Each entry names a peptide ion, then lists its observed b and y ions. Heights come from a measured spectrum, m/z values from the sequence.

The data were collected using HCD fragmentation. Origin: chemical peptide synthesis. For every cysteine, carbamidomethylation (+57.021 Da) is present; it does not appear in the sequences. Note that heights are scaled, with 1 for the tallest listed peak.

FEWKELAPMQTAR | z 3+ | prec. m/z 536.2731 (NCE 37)
m/z 159.092 intensiteit 0.24 [immonium W]; m/z 175.119 intensiteit 0.20 [y1];
m/z 246.156 intensiteit 0.07 [y2]; m/z 277.118 intensiteit 0.21 [b2];
m/z 347.204 intensiteit 0.23 [y3]; m/z 352.181 intensiteit 0.30 [y6(2+)];
m/z 463.198 intensiteit 0.05 [b3]; m/z 475.262 intensiteit 0.75 [y4];
m/z 572.811 intensiteit 0.02 [y10(2+)]; m/z 591.293 intensiteit 0.04 [b4];
m/z 606.303 intensiteit 0.69 [y5]; m/z 703.356 intensiteit 1.00 [y6];
m/z 720.335 intensiteit 0.14 [b5]; m/z 774.393 intensiteit 0.13 [y7];
m/z 833.419 intensiteit 0.07 [b6]; m/z 887.477 intensiteit 0.09 [y8];
m/z 904.456 intensiteit 0.09 [b7]; m/z 1016.519 intensiteit 0.11 [y9]

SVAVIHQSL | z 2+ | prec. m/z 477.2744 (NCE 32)
m/z 110.071 intensiteit 0.47 [immonium H]; m/z 132.102 intensiteit 0.38 [y1];
m/z 187.108 intensiteit 1.00 [b2]; m/z 219.134 intensiteit 0.09 [y2];
m/z 258.145 intensiteit 0.35 [b3]; m/z 347.193 intensiteit 0.17 [y3];
m/z 484.251 intensiteit 0.70 [y4]; m/z 597.336 intensiteit 0.39 [y5];
m/z 696.404 intensiteit 0.22 [y6]; m/z 767.441 intensiteit 1.00 [y7]

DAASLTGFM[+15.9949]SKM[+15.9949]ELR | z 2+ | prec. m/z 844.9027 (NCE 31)
m/z 175.119 intensiteit 0.47 [y1]; m/z 187.071 intensiteit 0.89 [b2];
m/z 258.108 intensiteit 0.79 [b3]; m/z 288.203 intensiteit 0.63 [y2];
m/z 345.140 intensiteit 0.89 [b4]; m/z 417.246 intensiteit 0.16 [y3];
m/z 458.225 intensiteit 0.21 [b5]; m/z 537.260 intensiteit 0.11 [y8(2+)];
m/z 559.272 intensiteit 0.32 [b6]; m/z 564.281 intensiteit 0.21 [y4];
m/z 565.770 intensiteit 0.21 [y9(2+)]; m/z 616.294 intensiteit 0.68 [b7];
m/z 672.836 intensiteit 0.32 [y11(2+)]; m/z 692.376 intensiteit 0.21 [y5];
m/z 716.352 intensiteit 0.53 [y12(2+)]; m/z 751.871 intensiteit 0.32 [y13(2+)];
m/z 763.362 intensiteit 0.16 [b8]; m/z 779.408 intensiteit 0.42 [y6];
m/z 787.389 intensiteit 0.32 [y14(2+)]; m/z 926.443 intensiteit 0.32 [y7];
m/z 1073.512 intensiteit 0.21 [y8]; m/z 1130.533 intensiteit 0.89 [y9];
m/z 1231.581 intensiteit 1.00 [y10]; m/z 1344.665 intensiteit 0.16 [y11];
m/z 1401.603 intensiteit 0.11 [b13]; m/z 1431.697 intensiteit 0.11 [y12]

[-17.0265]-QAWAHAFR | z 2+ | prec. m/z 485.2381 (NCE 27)
m/z 175.119 intensiteit 0.17 [y1]; m/z 183.076 intensiteit 0.02 [b2];
m/z 265.645 intensiteit 0.59 [y4(2+)]; m/z 301.164 intensiteit 0.43 [y5(2+)];
m/z 322.187 intensiteit 0.30 [y2]; m/z 369.156 intensiteit 0.54 [b3];
m/z 393.224 intensiteit 0.92 [y3]; m/z 394.204 intensiteit 0.33 [y6(2+)];
m/z 429.722 intensiteit 0.04 [y7(2+)]; m/z 440.193 intensiteit 0.11 [b4];
m/z 530.283 intensiteit 1.00 [y4]; m/z 577.252 intensiteit 0.33 [b5];
m/z 601.320 intensiteit 0.50 [y5]; m/z 648.289 intensiteit 0.18 [b6];
m/z 787.400 intensiteit 0.04 [y6]; m/z 795.357 intensiteit 0.06 [b7]

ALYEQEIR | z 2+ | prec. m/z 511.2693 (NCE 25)
m/z 175.119 intensiteit 0.08 [y1]; m/z 185.128 intensiteit 0.49 [b2];
m/z 288.203 intensiteit 0.11 [y2]; m/z 348.192 intensiteit 0.10 [b3];
m/z 417.246 intensiteit 0.12 [y3]; m/z 419.209 intensiteit 0.82 [y6(2+)];
m/z 475.751 intensiteit 0.11 [y7(2+)]; m/z 477.234 intensiteit 0.03 [b4];
m/z 545.304 intensiteit 0.41 [y4]; m/z 674.347 intensiteit 0.47 [y5];
m/z 734.336 intensiteit 0.02 [b6]; m/z 837.410 intensiteit 1.00 [y6];
m/z 950.494 intensiteit 0.02 [y7]

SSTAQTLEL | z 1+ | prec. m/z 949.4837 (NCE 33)
m/z 132.102 intensiteit 0.04 [y1]; m/z 175.071 intensiteit 0.10 [b2];
m/z 261.145 intensiteit 0.31 [y2]; m/z 276.119 intensiteit 0.53 [b3];
m/z 347.156 intensiteit 1.00 [b4]; m/z 374.229 intensiteit 0.12 [y3];
m/z 475.215 intensiteit 0.59 [b5]; m/z 475.276 intensiteit 0.10 [y4];
m/z 576.262 intensiteit 1.00 [b6]; m/z 603.335 intensiteit 0.16 [y5];
m/z 689.346 intensiteit 0.35 [b7]; m/z 818.389 intensiteit 0.20 [b8]

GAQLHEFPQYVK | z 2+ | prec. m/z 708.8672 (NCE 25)
m/z 129.066 intensiteit 0.09 [b2]; m/z 147.113 intensiteit 0.36 [y1];
m/z 246.181 intensiteit 0.29 [y2]; m/z 257.124 intensiteit 0.63 [b3];
m/z 370.208 intensiteit 0.16 [b4]; m/z 409.245 intensiteit 0.21 [y3];
m/z 440.719 intensiteit 0.02 [b8(2+)]; m/z 504.749 intensiteit 0.27 [b9(2+)];
m/z 507.267 intensiteit 0.42 [b5]; m/z 524.267 intensiteit 0.59 [y8(2+)];
m/z 537.303 intensiteit 0.02 [y4]; m/z 580.809 intensiteit 0.33 [y9(2+)];
m/z 586.280 intensiteit 0.50 [b10(2+)]; m/z 634.356 intensiteit 0.64 [y5];
m/z 635.814 intensiteit 0.22 [b11(2+)]; m/z 636.310 intensiteit 0.73 [b6];
m/z 644.838 intensiteit 0.26 [y10(2+)]; m/z 680.356 intensiteit 0.09 [y11(2+)];
m/z 781.424 intensiteit 0.54 [y6]; m/z 783.378 intensiteit 0.64 [b7];
m/z 880.431 intensiteit 0.02 [b8]; m/z 910.467 intensiteit 0.67 [y7];
m/z 1008.490 intensiteit 0.42 [b9]; m/z 1047.526 intensiteit 1.00 [y8];
m/z 1160.610 intensiteit 0.23 [y9]; m/z 1171.553 intensiteit 0.48 [b10];
m/z 1270.621 intensiteit 0.39 [b11]

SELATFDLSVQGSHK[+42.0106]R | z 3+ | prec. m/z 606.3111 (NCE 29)
m/z 175.119 intensiteit 0.09 [y1]; m/z 217.082 intensiteit 1.00 [b2];
m/z 330.166 intensiteit 0.25 [b3]; m/z 401.203 intensiteit 0.06 [b4];
m/z 470.752 intensiteit 0.09 [y8(2+)]; m/z 482.283 intensiteit 0.06 [y3];
m/z 527.294 intensiteit 0.20 [y9(2+)]; m/z 569.315 intensiteit 0.06 [y4];
m/z 584.807 intensiteit 0.19 [y10(2+)]; m/z 626.337 intensiteit 0.47 [y5];
m/z 658.341 intensiteit 0.34 [y11(2+)]; m/z 708.865 intensiteit 0.57 [y12(2+)];
m/z 744.384 intensiteit 0.63 [y13(2+)]; m/z 754.395 intensiteit 0.58 [y6];
m/z 800.926 intensiteit 0.50 [y14(2+)]; m/z 853.464 intensiteit 0.24 [y7];
m/z 940.496 intensiteit 0.48 [y8]; m/z 1053.580 intensiteit 0.08 [y9];
m/z 1168.607 intensiteit 0.16 [y10]

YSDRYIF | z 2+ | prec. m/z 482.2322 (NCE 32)
m/z 166.086 intensiteit 0.40 [y1]; m/z 251.103 intensiteit 0.07 [b2];
m/z 279.170 intensiteit 0.03 [y2]; m/z 522.231 intensiteit 0.34 [b4];
m/z 598.335 intensiteit 0.12 [y4]; m/z 685.294 intensiteit 0.46 [b5];
m/z 713.362 intensiteit 0.35 [y5]; m/z 798.378 intensiteit 0.24 [b6];
m/z 800.394 intensiteit 1.00 [y6]